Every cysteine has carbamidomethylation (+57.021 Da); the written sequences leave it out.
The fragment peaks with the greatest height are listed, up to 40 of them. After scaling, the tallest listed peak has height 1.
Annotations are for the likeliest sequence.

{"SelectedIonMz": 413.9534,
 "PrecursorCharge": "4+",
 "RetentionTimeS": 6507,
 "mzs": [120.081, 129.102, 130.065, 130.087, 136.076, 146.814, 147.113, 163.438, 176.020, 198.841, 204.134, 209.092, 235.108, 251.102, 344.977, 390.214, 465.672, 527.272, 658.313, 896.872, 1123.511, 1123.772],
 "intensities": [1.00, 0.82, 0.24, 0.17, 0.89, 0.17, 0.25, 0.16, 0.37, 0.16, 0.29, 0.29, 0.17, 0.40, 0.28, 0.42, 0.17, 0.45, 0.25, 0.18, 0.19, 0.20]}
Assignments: 147.113 y_1; 204.134 y_2; 390.214 y_3; 527.272 y_4; 658.313 y_5; 129.102 y_1-H2O; 130.087 y_1-NH3; 120.081 imm. F; 136.076 imm. Y
Peptide candidates:
  VNKDFIDYMHWGK | 90%
Error: +1.7 ppm; Intensity explained: 60%; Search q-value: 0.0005; Residues whose order the peaks leave open: V1-Y8

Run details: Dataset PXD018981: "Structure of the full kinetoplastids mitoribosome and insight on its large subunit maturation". Organisms in this study: Leishmania tarentolae and Trypanosoma cruzi cruzi. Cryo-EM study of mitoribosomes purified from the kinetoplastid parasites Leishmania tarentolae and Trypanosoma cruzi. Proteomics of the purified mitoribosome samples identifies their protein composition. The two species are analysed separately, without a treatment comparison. Proteins were proteolysed with trypsin. Run on Q Exactive, fragmented with HCD.